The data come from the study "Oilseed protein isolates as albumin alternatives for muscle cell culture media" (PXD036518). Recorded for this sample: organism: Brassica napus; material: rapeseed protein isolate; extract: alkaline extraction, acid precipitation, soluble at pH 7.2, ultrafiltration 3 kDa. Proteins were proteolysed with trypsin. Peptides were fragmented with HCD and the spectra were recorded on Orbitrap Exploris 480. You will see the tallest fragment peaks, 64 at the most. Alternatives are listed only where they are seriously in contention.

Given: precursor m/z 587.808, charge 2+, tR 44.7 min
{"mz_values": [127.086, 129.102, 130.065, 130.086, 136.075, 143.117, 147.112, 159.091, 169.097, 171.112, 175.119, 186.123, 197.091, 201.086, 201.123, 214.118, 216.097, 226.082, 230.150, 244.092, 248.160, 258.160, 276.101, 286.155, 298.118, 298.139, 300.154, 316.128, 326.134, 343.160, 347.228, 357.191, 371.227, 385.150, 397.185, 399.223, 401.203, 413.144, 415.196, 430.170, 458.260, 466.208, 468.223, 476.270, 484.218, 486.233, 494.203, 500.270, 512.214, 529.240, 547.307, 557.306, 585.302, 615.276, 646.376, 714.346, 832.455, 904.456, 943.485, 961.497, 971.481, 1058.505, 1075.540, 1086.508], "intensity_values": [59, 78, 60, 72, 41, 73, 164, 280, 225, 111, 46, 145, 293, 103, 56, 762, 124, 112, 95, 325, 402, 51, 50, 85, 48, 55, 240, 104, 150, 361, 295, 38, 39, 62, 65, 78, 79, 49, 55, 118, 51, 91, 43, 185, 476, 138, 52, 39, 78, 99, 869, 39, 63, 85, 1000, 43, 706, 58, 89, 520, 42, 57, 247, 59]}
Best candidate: VNEWVAEVTK (secure)
Modifications: none
Share of listed intensity explained: 84%
Backbone bonds with an ion: 9 of 9
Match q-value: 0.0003
Precursor neutral mass: 1173.601 Da
Residues the ladder does not order: none
Fragment ions:
m/z 646.376: y6
m/z 547.307: y5
m/z 214.118: b2
m/z 832.455: y7
m/z 961.497: y8
m/z 248.160: y2
m/z 343.160: b3
m/z 244.092: internal NE
m/z 347.228: y3
m/z 197.091: b2-NH3
m/z 159.091: immonium W
m/z 1075.540: y9
m/z 300.154: internal VAE
m/z 476.270: y4
m/z 147.112: y1
m/z 326.134: b3-NH3
m/z 186.123: a2
m/z 486.233: internal EWVA
m/z 216.097: internal NE-CO
m/z 430.170: internal NEW
m/z 226.082: internal NE-H2O
m/z 171.112: internal VA
m/z 316.128: internal EW
m/z 201.086: internal AE
m/z 529.240: b4
m/z 230.150: y2-H2O
m/z 943.485: y8-H2O
m/z 286.155: internal WV
m/z 401.203: internal AEVT
m/z 512.214: b4-NH3
m/z 129.102: y1-H2O
m/z 399.223: internal VAEV
m/z 143.117: internal VA-CO
m/z 130.086: y1-NH3
m/z 397.185: internal EWV-H2O
m/z 1058.505: y9-NH3
m/z 201.123: internal VT
m/z 415.196: internal EWV
m/z 458.260: y4-H2O
m/z 258.160: internal WV-CO
m/z 298.118: internal EW-H2O
m/z 357.191: internal WVA